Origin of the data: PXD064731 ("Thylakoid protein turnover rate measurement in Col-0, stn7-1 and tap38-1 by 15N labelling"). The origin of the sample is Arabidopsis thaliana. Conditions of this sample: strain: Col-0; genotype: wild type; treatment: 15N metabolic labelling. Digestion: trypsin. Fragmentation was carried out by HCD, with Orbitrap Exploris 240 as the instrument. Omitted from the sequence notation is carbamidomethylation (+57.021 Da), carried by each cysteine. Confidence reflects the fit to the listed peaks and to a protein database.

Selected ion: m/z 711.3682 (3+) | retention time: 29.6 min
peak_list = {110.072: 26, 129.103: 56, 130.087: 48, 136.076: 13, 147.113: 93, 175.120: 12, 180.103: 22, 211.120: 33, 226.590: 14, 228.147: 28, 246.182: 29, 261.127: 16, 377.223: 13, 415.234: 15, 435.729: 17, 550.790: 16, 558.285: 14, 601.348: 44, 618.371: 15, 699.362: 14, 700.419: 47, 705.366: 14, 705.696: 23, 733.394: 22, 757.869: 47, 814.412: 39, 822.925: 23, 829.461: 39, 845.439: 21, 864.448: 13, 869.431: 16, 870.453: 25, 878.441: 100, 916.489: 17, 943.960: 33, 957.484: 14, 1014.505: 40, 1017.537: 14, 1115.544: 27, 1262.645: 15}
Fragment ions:
147.113: y1 +K
246.182: y2 +V
377.223: y3 +M
618.371: y5 +LQ
733.394: y6 +D
870.453: y7 +H
435.729: y7 2+
957.484: y8 +S
1014.505: y9 +G
1115.544: y10 +T
558.285: y10 2+
822.925: y15 2+
228.147: b2 +AR
601.348: b5 +PYL
700.419: b6 +V
829.461: b7 +E
415.234: b7 2+
916.489: b8 +S
1017.537: b9 +T
1262.645: b12 +TGS
757.869: b14 2+ +HD
814.412: b15 2+ +L
878.441: b16 2+ +Q
943.960: b17 2+ +M
129.103: y1-H2O
130.087: y1-NH3
211.120: b2-NH3
550.790: b10-H2O 2+
869.431: b16-H2O 2+
705.366: precursor-H2O 3+
705.696: precursor-NH3 3+
110.072: imm. H
136.076: imm. Y
Candidates, best first: {"ARPYLVESTTGSHDLQMVK": "almost certain, 99%"}
PTMs: none; Molecular formula: C92H150N26O30S; Precursor mass error: +4.5 ppm; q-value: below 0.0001